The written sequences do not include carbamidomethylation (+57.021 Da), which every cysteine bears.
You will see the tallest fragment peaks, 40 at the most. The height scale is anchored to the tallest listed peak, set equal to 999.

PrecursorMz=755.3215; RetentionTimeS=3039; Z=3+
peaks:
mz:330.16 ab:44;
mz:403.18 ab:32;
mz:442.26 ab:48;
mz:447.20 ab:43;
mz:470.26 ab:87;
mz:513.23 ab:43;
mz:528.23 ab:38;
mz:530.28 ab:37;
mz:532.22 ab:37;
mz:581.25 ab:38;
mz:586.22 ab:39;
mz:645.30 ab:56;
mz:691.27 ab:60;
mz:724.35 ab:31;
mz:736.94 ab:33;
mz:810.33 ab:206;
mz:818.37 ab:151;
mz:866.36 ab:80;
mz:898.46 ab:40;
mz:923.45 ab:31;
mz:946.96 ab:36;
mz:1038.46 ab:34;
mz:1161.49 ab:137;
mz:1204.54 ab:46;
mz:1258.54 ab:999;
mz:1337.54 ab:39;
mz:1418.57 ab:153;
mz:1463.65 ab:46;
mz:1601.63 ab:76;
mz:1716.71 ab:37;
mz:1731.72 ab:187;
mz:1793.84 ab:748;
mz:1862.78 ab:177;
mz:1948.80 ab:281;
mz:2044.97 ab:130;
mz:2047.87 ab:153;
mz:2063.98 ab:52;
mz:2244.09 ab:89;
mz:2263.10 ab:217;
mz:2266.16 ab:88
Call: TDVSELSNCPPMDCQFAHR
Match confidence: 99%
Other possibilities: none
Elemental formula: C92H142N28O33S3 | Calculated mass: 2262.9456 Da | Mass error: -1.3 ppm | Observed mass: 2262.943 Da
Peak assignments:
403.18 → b4
530.28 → y4
532.22 → b5
581.25 → y9^2+
645.30 → b6
810.33 → y13^2+
818.37 → y6
1161.49 → y9
1258.54 → y10
1418.57 → y11
1601.63 → y13-H2O
1948.80 → y16
2047.87 → y17

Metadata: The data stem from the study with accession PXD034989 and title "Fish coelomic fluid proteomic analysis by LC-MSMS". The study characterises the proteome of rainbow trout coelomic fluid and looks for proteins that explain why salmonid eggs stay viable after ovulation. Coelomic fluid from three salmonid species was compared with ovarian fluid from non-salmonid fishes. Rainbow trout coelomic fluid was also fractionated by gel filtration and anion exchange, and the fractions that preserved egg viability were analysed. Cleaved with trypsin. Mass spectrometer used: timsTOF Pro.